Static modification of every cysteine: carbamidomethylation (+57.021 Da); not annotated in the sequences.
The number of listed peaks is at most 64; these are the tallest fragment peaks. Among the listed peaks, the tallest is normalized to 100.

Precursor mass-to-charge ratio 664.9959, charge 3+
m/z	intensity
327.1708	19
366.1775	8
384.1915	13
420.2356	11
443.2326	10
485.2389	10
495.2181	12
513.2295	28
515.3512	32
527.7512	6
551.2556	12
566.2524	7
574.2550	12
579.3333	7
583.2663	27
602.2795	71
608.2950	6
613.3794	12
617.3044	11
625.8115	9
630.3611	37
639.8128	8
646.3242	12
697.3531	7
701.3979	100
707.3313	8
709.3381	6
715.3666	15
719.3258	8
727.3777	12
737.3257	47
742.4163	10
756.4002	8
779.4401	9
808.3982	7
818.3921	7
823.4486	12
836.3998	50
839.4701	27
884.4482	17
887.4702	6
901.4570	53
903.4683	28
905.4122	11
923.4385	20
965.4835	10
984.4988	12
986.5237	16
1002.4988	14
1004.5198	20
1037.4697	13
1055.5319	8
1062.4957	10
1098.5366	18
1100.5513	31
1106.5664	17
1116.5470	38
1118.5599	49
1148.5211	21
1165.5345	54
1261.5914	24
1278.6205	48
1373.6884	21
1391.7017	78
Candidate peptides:
1. KDYGSWVSNQLIPQTGEA (0.90)
Mods: none
Elemental formula: C88H133N23O30
Bond coverage: 8 of 17
Species: Arabidopsis thaliana
Observed mass: 1991.966 Da
Residues the ladder does not order: K1-S5, P13-A18
Explained peaks: 327.1708 is int PQT, 384.1915 is int PQTG, 513.2295 is int PQTGE, 551.2556 is b5+, 583.2663 is b10++, 602.2795 is y6+, 639.8128 is b11++, 697.3531 is y7-H2O+, 709.3381 is a6+, 715.3666 is y7+, 719.3258 is b6-H2O+, 737.3257 is b6+, 808.3982 is a7+, 818.3921 is b7-H2O+, 836.3998 is b7+, 905.4122 is b8-H2O+, 923.4385 is b8+, 1037.4697 is b9+, 1148.5211 is b10-NH3+, 1165.5345 is b10+, 1261.5914 is b11-NH3+, 1278.6205 is b11+, 1373.6884 is b12-H2O+, 1391.7017 is b12+

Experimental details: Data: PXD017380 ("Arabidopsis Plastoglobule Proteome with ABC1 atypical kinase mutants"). The sample was prepared from Arabidopsis thaliana. Sample details: strain: Col-0; time: 2.5 weeks growth; medium: soil, 16 hour photoperiod. Protease: trypsin. Run on Q Exactive.